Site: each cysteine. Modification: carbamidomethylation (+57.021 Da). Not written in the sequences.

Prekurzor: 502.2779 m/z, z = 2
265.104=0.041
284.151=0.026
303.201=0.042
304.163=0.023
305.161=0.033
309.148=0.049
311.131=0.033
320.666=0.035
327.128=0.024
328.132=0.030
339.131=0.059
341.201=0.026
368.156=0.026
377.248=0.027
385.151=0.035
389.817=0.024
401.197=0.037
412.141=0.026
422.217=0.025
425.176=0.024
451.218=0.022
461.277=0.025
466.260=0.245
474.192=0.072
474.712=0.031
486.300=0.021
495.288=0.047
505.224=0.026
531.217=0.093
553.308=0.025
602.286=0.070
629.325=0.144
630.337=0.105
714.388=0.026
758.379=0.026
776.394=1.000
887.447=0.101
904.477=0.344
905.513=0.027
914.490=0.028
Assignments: y_3 +GVK at 303.201; y_4 +Y at 466.260; y_5 +Y at 629.325; y_6 +F at 776.394; y_7 +K at 904.477; b_6 at 758.379; y_7-NH3 at 887.447; int. FYYG at 531.217
Top candidate: VKFYYGVK [confident]
Modifications: none
Formula: C51H74N10O11
Calculated mass: 1002.5539 Da
Mass error: -12.5 ppm
Intensity explained: 64%
Bond coverage: 6 of 7
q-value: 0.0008
Observed mass: 1002.541 Da
Order not shown by the fragments: V7-K8

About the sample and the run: Proteolytic enzyme: trypsin.